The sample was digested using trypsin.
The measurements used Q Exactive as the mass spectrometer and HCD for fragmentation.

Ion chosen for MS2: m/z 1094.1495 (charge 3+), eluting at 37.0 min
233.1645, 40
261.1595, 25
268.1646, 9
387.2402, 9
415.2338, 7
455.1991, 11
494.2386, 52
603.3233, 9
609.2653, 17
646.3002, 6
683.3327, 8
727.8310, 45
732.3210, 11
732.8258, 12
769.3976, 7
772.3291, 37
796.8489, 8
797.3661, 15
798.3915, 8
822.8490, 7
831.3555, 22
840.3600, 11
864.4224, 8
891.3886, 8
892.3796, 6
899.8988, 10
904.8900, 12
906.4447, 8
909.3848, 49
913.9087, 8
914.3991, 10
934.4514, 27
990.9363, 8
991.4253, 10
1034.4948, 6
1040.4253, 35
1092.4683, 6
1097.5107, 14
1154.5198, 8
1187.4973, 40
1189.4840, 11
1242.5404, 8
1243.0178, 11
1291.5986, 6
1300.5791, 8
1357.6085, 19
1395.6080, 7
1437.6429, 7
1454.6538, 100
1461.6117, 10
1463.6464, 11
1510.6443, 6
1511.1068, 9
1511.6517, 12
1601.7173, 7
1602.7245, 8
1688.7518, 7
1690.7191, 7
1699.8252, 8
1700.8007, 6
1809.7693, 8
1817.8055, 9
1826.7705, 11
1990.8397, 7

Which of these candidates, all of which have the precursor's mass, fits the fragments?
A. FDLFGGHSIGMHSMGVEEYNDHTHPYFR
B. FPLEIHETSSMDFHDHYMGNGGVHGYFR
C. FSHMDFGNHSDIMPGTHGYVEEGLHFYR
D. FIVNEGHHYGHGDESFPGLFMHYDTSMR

FIVNEGHHYGHGDESFPGLFMHYDTSMR, choice D. Matched ions (b and y): 1 for A, 1 for B, 0 for C and 31 for D.

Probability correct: 0.99
Annotation:
mz,ion
494.2386,y4
609.2653,y5
772.3291,y6
909.3848,y7
455.1991,y7++
1040.4253,y8
1187.4973,y9
1300.5791,y10
1357.6085,y11
1454.6538,y12
727.8310,y12++
1601.7173,y13
1688.7518,y14
1817.8055,y15
1092.4683,y19++
1242.5404,y21++
1510.6443,y26++
261.1595,b2
603.3233,b5
934.4514,b8
1097.5107,b9
1154.5198,b10
1291.5986,b11
646.3002,b11++
1463.6464,b13
732.3210,b13++
796.8489,b14++
840.3600,b15++
1826.7705,b16
913.9087,b16++
990.9363,b18++
891.3886,y7-H2O
1437.6429,y12-NH3
831.3555,b15-H2O++
1809.7693,b16-NH3
904.8900,b16-H2O++
233.1645,a2
268.1646,internal-PGL
415.2338,internal-FPGL
683.3327,internal-PGLFMH
732.8258,b13++ M+1
1602.7245,y13 M+1